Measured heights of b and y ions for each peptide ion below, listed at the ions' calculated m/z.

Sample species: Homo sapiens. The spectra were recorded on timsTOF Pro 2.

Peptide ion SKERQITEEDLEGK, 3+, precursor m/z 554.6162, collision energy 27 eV
204.134	75	y2
251.143	96	b4++
315.172	55	b5++
333.177	79	y3
371.714	35	b6++
446.261	49	y4
486.759	97	b8++
551.280	86	b9++
561.288	70	y5
608.794	68	b10++
629.337	38	b5
659.336	58	y11++
665.336	84	b11++
690.330	50	y6
723.857	100	y12++
742.421	14	b6
819.373	42	y7
920.421	45	y8
1033.505	30	y9
1216.580	38	b10
1329.664	45	b11

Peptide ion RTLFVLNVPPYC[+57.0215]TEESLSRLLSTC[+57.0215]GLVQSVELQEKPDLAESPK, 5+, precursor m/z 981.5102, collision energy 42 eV
422.756	71	b7++
472.290	68	b8++
518.309	57	b4
617.377	64	b5
730.461	39	b6
835.436	73	y15++
844.504	35	b7
856.441	76	y8
899.465	76	y16++
943.572	100	b8
948.999	70	y17++
984.536	50	y9
1245.165	61	b21++
1288.681	43	b22++

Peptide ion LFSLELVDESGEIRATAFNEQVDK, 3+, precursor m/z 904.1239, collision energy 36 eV
261.160	20	b2
348.192	42	b3
461.276	33	b4
590.318	100	b5
703.403	26	b6
732.352	31	y6
760.889	49	y13++
789.400	38	y14++
794.914	52	b14++
802.471	30	b7
832.916	48	y15++
879.421	43	y7
897.437	50	y16++
916.475	39	b17++
917.498	44	b8
950.458	4	y8
954.950	67	y17++
1004.485	43	y18++
1046.540	20	b9
1051.505	34	y9
1061.027	67	y19++
1122.543	20	y10
1125.548	71	y20++
1133.573	30	b10
1182.090	50	y21++
1225.606	39	y22++

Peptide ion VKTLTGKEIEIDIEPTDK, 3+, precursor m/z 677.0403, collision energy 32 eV
228.171	56	b2
262.140	75	y2
329.218	60	b3
429.258	85	b8++
460.240	62	y4
543.350	59	b5
550.322	66	b10++
589.283	100	y5
606.864	6	b11++
664.377	36	b12++
702.367	43	y6
728.466	22	b7
743.885	69	y13++
794.409	59	y14++
817.394	40	y7
850.951	74	y15++
857.509	96	b8
901.475	71	y16++
930.478	18	y8
965.523	63	y17++
970.593	62	b9
1059.521	22	y9
1099.636	32	b10
1172.604	60	y10
1301.647	32	y11
1327.747	36	b12
1486.764	15	y13

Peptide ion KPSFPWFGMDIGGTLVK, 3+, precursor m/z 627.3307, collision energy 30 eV
344.224	44	y7++
460.255	51	b4
467.257	12	y9++
517.334	38	y5
557.308	37	b5
574.356	50	y6
597.276	54	b10++
687.440	44	y7
710.868	63	y13++
743.388	33	b6
802.467	46	y8
890.456	53	b7
933.507	21	y9
947.477	100	b8
990.529	74	y10
1078.518	22	b9
1193.545	49	b10

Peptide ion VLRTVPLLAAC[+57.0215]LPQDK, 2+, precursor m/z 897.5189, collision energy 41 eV
487.251	100	y4
569.377	79	b5
666.430	21	b6
760.366	36	y6
779.514	65	b7
831.403	35	y7
892.598	63	b8
902.440	50	y8
1034.672	45	b10
1225.661	22	y11

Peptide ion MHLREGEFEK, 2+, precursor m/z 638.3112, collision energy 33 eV
269.107	67	b2
276.155	67	y2
382.191	40	b3
423.224	66	y3
538.292	5	b4
609.288	32	y5
667.334	40	b5
724.356	23	b6
738.330	56	y6
853.398	76	b7
894.432	41	y7
1000.467	20	b8
1007.516	100	y8
1129.510	32	b9
1144.575	51	y9

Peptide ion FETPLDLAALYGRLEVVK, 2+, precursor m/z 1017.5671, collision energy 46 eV
816.414	98	b7
963.562	68	y8
1076.646	79	y9
1218.720	100	y11
1331.805	66	y12
1559.916	35	y14
1689.885	57	b15

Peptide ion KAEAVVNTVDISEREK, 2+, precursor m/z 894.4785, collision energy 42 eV
329.182	90	b3
499.287	74	b5
561.299	49	y4
598.356	52	b6
761.415	44	y6
876.442	32	y7
912.515	87	b9
975.511	59	y8
1027.542	100	b10
1076.558	64	y9
1190.601	99	y10
1289.670	49	y11

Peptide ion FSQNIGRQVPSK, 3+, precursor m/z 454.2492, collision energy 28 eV
234.145	48	y2
331.198	64	y3
430.266	44	y4
442.769	43	y8++
499.791	68	y9++
558.325	45	y5
563.820	68	y10++
607.336	100	y11++
714.426	32	y6
771.447	75	y7
884.531	31	y8
998.574	78	y9
1030.543	6	b9